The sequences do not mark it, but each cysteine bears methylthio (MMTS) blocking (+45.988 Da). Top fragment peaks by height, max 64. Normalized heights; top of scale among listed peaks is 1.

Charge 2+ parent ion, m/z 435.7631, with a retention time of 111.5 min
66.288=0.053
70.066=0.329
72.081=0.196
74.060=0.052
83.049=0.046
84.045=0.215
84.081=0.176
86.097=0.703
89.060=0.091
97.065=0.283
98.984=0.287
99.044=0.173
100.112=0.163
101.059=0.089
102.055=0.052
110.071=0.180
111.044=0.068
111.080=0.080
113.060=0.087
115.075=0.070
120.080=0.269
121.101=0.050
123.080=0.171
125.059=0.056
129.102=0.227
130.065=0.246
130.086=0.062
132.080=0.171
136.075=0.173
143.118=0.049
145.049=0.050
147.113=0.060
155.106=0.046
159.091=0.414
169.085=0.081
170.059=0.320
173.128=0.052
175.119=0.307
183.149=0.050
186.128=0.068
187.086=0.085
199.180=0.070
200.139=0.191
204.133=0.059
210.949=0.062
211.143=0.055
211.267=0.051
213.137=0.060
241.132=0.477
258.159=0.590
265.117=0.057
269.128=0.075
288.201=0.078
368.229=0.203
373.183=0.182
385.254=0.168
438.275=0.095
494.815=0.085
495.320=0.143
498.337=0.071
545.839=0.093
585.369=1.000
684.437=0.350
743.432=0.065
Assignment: WVSLPIR
How sure: 0.99
PTMs: none
Formula: C42H67N11O9
Precursor error: -0.8 ppm
Bonds covered: 6 of 6
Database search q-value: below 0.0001
Organism: Saccharomyces cerevisiae
Annotated peaks: 175.119 y(1) +R | 288.201 y(2) +I | 385.254 y(3) +P | 498.337 y(4) +L | 585.369 y(5) +S | 684.437 y(6) +V | 373.183 b(3) +WVS | 368.229 y(3)-NH3 | 258.159 a(2) | 183.149 int(LP-CO) | 211.143 int(LP) | 70.066 imm P | 72.081 imm V | 86.097 imm L/I | 159.091 imm W

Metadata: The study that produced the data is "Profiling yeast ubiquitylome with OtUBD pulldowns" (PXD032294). Derived from Saccharomyces cerevisiae. Digestion was done with trypsin. The data come from Q Exactive.